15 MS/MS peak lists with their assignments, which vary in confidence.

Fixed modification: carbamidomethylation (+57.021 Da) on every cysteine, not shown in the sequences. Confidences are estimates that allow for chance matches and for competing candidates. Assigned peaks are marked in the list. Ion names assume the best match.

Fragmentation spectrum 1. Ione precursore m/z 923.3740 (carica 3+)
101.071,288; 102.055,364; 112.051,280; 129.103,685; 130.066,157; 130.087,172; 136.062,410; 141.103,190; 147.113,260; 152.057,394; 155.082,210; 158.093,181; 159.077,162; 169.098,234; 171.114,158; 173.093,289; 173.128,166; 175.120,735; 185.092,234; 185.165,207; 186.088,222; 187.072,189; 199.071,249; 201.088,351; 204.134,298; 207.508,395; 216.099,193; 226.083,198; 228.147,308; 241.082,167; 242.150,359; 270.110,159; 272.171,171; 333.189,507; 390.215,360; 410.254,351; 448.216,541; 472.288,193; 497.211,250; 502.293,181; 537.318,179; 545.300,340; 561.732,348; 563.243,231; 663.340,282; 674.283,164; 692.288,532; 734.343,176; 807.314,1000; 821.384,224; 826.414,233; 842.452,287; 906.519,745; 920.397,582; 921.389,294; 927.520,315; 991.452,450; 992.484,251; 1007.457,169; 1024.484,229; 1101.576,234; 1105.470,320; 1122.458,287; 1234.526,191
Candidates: no peptide assigned

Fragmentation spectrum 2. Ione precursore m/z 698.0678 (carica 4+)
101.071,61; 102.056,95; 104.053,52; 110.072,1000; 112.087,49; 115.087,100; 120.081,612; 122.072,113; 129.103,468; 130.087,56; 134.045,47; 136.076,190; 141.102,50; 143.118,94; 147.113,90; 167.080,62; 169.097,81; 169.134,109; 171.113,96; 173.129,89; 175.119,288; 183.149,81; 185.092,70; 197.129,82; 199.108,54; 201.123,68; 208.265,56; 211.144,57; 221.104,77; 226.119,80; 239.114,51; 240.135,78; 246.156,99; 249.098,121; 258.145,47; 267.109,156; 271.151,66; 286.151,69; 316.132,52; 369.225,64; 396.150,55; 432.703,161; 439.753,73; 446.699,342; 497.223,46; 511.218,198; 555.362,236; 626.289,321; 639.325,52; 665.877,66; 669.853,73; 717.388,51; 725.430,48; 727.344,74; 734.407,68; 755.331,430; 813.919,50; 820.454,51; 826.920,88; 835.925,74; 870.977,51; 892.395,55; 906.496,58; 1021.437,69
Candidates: no reliable match

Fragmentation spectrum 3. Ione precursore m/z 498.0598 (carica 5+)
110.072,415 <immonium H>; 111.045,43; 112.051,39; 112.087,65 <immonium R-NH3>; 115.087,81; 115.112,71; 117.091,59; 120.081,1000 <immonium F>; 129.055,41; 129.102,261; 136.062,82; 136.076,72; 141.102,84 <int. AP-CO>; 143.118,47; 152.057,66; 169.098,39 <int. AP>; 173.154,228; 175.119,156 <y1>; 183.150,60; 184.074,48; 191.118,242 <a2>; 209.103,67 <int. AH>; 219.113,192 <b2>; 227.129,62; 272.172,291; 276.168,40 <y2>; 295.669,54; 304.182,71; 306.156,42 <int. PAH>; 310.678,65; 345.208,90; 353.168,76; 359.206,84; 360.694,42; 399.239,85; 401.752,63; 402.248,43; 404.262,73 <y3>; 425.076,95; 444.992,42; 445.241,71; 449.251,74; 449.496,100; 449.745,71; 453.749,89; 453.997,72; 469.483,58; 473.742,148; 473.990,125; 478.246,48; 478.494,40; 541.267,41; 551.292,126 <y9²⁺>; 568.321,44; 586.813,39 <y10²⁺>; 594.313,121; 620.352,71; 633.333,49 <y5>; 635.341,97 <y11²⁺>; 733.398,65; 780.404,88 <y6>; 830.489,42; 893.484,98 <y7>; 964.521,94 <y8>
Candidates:
1. FAAPSRPLS[+79.9663]PLPAHALFNDKTR (0.85)
2. FAAPS[+79.9663]RPLSPLPAHALFNDKTR (0.10)
The peaks do not settle the modification site.
Modifications: phosphorylation on S9
Formula: C110H173N32O32P
Calculated mass: 2485.2631 Da
Backbone bonds with an ion: 11 of 21

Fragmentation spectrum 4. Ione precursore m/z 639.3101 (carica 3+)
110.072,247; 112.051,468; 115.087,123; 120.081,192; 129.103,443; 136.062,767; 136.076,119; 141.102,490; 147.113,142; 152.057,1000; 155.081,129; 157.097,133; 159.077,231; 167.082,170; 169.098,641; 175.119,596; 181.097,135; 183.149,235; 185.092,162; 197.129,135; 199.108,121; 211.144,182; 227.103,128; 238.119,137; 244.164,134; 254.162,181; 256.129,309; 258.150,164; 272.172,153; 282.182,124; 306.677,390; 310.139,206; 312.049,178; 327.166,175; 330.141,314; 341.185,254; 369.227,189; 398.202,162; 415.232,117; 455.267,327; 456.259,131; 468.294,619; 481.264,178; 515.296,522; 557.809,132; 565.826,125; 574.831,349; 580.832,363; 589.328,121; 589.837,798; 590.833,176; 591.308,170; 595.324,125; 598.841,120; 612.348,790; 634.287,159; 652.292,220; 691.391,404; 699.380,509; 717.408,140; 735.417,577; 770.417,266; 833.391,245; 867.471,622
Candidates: not identified

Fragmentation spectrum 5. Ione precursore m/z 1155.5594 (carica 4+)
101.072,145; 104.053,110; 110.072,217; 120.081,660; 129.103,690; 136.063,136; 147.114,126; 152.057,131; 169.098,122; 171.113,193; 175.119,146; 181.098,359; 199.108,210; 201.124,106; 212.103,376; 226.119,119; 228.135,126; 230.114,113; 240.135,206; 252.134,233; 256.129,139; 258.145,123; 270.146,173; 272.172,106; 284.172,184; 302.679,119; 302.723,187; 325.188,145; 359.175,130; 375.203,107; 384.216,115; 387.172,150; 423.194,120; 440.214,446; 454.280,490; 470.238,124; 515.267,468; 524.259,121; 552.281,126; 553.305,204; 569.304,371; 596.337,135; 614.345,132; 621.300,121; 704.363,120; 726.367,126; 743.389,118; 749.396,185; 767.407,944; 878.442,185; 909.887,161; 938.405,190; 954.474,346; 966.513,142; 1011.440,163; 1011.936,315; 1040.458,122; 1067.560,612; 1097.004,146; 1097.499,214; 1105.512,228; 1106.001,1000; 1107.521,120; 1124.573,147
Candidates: none found

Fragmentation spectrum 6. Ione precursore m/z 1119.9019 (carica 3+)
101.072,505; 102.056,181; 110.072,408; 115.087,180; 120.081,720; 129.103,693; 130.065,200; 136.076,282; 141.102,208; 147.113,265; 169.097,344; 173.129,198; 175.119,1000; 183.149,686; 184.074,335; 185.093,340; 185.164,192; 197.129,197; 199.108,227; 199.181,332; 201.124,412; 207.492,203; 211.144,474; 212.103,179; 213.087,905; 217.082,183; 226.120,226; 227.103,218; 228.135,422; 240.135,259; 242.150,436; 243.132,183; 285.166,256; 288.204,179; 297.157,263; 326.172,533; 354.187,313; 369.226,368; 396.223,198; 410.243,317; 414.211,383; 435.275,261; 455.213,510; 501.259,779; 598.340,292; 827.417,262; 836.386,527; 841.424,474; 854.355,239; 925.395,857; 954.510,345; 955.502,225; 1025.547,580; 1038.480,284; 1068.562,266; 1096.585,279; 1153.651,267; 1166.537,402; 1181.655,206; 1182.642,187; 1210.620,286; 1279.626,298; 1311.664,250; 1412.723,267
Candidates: no confident match

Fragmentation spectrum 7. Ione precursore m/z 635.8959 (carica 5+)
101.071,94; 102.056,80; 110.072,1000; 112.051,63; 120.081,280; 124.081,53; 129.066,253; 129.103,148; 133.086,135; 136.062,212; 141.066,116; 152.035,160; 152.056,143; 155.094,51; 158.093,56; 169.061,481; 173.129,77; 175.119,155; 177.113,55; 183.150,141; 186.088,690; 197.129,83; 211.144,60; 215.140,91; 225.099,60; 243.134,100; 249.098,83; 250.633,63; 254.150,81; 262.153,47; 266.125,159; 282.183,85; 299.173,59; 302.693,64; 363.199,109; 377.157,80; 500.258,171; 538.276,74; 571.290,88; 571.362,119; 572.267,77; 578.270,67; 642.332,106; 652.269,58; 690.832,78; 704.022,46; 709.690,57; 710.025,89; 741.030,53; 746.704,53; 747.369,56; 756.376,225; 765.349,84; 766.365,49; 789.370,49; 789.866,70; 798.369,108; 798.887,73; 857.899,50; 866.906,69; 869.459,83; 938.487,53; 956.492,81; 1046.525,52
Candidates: no confident match

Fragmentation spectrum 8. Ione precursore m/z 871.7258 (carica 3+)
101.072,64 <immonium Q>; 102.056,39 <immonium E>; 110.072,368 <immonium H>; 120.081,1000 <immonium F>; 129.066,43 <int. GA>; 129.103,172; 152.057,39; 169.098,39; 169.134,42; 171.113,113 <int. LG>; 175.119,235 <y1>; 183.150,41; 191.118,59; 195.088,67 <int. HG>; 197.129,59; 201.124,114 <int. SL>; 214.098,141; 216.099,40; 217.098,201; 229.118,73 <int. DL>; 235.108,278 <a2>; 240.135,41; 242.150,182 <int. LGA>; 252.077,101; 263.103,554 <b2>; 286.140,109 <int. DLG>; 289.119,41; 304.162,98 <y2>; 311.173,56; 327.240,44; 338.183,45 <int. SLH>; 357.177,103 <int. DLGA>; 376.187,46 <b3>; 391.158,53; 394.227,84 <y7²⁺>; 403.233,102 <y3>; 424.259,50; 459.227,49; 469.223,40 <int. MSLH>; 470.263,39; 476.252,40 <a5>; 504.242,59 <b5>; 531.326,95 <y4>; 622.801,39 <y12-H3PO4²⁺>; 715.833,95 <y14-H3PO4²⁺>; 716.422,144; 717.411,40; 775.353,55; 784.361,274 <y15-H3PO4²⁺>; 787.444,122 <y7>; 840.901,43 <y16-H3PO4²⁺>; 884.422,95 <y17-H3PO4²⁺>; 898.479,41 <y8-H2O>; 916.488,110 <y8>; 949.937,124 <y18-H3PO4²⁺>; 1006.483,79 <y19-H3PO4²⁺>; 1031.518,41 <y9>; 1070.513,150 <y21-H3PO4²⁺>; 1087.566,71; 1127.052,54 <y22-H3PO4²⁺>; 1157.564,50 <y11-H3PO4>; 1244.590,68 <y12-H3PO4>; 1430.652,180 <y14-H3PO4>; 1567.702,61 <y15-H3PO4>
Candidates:
1. FDLGALMSLHGESGS[+79.9663]DEAGQKVER (0.75)
2. FDLGALMSLHGES[+79.9663]GSDEAGQKVER (0.20)
The peaks do not settle the modification site.

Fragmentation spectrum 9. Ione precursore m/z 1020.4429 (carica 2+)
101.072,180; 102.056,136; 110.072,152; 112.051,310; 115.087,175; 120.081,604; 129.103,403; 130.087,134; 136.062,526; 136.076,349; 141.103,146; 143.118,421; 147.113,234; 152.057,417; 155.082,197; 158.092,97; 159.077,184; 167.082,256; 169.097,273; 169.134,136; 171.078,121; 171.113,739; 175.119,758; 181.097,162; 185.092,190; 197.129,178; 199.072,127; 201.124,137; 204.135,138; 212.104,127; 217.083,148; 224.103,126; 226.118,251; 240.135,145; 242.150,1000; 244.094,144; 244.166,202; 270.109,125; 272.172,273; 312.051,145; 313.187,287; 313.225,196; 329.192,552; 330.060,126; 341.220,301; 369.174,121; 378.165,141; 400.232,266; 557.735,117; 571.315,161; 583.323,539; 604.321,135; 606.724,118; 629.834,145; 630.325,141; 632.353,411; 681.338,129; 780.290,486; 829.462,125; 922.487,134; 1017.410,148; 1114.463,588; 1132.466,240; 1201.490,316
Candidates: unknown

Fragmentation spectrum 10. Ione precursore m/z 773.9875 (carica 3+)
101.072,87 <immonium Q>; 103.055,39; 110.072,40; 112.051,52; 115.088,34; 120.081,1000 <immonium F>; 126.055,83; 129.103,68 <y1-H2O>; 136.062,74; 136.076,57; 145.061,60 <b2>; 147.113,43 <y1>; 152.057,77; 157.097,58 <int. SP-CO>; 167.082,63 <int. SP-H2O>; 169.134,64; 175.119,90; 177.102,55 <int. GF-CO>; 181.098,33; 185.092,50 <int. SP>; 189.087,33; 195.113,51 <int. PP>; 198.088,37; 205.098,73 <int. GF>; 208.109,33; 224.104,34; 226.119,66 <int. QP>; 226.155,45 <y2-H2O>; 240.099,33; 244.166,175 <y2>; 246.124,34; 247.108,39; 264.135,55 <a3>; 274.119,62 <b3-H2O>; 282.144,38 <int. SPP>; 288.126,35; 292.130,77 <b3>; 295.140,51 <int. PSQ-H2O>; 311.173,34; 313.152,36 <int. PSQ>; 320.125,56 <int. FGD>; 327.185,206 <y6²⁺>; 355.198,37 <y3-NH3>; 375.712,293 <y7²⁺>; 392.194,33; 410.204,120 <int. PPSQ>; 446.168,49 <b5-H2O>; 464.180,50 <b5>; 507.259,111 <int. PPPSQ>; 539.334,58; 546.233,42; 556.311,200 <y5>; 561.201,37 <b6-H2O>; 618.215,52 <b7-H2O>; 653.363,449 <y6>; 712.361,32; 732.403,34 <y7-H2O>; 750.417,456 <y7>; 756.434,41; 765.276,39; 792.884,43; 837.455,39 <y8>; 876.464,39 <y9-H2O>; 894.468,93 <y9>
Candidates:
1. SGFGDDGFGSGS[+79.9663]QFGSPPPSQPK (0.60)
2. SGFGDDGFGS[+79.9663]GSQFGSPPPSQPK (0.25)
The peaks do not settle the modification site.

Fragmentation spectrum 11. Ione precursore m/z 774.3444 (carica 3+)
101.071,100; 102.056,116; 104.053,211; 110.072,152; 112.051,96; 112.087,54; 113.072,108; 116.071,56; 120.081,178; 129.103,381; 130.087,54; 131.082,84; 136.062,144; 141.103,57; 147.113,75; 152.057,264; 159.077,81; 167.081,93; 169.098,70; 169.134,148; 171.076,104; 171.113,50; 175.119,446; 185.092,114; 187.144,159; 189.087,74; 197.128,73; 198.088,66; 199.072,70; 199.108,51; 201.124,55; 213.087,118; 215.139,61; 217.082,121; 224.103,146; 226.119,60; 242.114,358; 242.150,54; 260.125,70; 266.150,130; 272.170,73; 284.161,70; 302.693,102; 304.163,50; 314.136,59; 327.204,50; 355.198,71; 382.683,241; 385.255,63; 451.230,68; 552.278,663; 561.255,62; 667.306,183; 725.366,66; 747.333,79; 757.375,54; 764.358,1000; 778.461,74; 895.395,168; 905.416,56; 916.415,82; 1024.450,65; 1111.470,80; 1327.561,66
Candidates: unassigned

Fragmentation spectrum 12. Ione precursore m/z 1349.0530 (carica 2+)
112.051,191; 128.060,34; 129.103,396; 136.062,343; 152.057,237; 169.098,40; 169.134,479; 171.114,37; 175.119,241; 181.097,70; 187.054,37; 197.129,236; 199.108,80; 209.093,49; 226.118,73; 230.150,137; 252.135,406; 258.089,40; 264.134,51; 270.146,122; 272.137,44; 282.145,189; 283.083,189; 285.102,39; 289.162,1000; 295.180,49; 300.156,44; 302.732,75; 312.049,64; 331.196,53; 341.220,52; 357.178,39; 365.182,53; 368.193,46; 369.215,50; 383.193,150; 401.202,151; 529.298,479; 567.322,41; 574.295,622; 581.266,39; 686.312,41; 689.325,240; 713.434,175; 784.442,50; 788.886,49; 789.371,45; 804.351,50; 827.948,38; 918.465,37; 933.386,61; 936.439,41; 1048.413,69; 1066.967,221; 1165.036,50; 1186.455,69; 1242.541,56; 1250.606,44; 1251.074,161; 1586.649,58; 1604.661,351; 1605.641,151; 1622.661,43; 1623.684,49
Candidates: no confident match

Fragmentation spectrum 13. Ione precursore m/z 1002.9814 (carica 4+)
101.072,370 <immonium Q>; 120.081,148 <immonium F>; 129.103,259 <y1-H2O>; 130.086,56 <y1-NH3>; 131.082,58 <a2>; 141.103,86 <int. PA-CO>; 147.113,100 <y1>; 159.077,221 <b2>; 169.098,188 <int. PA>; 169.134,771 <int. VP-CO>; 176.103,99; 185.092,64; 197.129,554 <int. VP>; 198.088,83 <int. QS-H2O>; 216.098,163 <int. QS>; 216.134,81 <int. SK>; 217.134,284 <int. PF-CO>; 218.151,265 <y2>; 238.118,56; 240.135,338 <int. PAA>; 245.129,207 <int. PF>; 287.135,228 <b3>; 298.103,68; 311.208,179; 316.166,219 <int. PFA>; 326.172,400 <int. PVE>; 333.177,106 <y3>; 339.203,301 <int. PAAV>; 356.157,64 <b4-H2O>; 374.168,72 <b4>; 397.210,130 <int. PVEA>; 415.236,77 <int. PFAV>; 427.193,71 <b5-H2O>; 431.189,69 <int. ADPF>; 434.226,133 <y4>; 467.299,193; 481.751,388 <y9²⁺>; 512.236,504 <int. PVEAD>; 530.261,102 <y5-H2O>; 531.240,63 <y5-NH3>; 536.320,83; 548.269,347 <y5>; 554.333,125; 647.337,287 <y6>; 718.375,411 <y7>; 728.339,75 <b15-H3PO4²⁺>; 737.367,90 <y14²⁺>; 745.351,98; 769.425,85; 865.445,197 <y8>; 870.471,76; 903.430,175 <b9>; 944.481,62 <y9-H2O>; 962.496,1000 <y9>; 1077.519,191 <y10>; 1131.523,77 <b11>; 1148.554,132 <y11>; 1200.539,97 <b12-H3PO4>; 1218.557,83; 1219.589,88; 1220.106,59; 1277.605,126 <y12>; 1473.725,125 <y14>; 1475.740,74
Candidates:
1. TGQSATSNRPMS[+79.9663]PASITSQSKPAAVPVEADPFAVNTDAK (0.45)
2. TGQSATSNRPMSPAS[+79.9663]ITSQSKPAAVPVEADPFAVNTDAK (0.35)
3. TGQSATSNRPMSPASITSQS[+79.9663]KPAAVPVEADPFAVNTDAK (0.05)
4. TGQSATSNRPMSPASITS[+79.9663]QSKPAAVPVEADPFAVNTDAK (0.05)
The peaks do not settle the modification site.

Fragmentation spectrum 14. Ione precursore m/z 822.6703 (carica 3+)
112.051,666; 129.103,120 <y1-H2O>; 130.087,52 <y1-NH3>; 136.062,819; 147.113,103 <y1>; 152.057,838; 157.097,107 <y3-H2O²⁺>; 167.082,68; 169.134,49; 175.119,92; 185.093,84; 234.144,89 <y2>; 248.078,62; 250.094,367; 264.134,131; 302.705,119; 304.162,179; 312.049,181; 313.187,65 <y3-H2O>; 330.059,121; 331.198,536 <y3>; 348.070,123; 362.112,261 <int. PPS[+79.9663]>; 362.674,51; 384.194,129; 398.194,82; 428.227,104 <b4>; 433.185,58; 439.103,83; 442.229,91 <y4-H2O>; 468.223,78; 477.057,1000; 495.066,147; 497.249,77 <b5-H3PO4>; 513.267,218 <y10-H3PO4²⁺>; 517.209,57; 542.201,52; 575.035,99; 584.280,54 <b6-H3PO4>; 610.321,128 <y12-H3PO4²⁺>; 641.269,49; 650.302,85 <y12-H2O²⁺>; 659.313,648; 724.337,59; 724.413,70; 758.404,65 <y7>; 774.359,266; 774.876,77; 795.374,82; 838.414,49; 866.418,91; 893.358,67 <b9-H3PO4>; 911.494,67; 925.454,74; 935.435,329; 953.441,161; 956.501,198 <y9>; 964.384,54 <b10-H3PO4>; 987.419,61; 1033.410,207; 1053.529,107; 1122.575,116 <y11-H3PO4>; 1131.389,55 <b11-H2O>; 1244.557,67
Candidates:
1. ARAES[+79.9663]SAS[+79.9663]AASPPS[+79.9663]PTVAQEPSK (0.30)
2. ARAESS[+79.9663]AS[+79.9663]AASPPS[+79.9663]PTVAQEPSK (0.25)
3. ARAES[+79.9663]SASAAS[+79.9663]PPS[+79.9663]PTVAQEPSK (0.10)
4. ARAESS[+79.9663]ASAAS[+79.9663]PPS[+79.9663]PTVAQEPSK (0.10)
The peaks do not settle the modification site.

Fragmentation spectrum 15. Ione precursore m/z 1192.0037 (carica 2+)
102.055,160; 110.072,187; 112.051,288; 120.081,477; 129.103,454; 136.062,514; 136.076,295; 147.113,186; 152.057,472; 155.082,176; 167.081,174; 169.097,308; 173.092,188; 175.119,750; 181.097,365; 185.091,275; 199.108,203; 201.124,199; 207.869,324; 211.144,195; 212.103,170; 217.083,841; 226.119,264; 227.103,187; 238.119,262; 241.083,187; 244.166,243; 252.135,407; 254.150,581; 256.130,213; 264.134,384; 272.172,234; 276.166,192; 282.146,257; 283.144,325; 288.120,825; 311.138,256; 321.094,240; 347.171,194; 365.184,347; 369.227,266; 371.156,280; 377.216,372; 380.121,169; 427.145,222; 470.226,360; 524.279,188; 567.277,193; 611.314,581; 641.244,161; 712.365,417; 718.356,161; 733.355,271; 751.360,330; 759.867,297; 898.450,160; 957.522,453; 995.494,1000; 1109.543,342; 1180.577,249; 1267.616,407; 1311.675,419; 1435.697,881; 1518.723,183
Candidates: not identified

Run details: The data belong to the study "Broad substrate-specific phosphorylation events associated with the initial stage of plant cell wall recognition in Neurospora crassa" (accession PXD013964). The biological material was derived from Neurospora crassa. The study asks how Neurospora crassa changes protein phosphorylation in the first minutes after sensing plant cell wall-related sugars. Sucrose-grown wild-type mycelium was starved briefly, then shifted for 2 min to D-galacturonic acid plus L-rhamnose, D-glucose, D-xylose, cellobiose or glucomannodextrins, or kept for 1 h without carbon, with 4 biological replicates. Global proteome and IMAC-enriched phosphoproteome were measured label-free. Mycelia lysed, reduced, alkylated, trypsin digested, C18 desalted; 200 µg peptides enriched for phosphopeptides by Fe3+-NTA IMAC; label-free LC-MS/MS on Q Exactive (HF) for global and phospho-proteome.